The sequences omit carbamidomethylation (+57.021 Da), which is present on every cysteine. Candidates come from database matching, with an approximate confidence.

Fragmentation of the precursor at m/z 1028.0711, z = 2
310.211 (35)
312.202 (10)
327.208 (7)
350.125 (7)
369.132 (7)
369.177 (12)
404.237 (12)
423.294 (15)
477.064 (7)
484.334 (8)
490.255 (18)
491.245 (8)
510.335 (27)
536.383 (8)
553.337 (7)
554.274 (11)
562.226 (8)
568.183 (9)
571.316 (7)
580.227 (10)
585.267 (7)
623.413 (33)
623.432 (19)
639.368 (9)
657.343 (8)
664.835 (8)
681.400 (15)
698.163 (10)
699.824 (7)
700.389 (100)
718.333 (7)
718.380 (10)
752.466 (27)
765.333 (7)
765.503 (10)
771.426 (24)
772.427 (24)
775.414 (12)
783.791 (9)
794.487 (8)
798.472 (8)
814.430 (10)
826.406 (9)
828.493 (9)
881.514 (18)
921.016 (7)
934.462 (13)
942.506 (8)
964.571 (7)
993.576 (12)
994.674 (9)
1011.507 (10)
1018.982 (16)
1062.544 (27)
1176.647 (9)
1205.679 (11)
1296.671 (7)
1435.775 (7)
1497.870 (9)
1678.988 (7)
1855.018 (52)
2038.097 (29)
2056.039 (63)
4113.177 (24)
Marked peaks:
490.255 → y4
700.389 → y6
771.426 → y7
1062.544 → y9
1855.018 → y16
510.335 → b5
623.413 → b6
752.466 → b7
1678.988 → b15
1435.775 → b13-NH3
310.211 → internal PVL
Peptide: ISPVLIEQIQYAPLLDDK (0.99)
Elemental formula: C95H155N21O29
Theoretical neutral mass: 2054.1300 Da
Precursor mass error: -1.1 ppm
Explained intensity: 37%
Cleavages seen: 9 of 17
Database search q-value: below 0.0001
Observed mass: 2054.128 Da
Residues the ladder does not order: I1-S2, P3-L5, Q8-I9, Q10-Y11, P13-L14, D16-K18

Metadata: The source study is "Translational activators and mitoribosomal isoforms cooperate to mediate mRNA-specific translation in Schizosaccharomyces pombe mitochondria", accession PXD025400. Species of origin: Schizosaccharomyces pombe 927. Sample conditions: material: mitochondria; extract: anti-cMyc immunoprecipitate. For digestion, trypsin was used. Run on timsTOF Pro.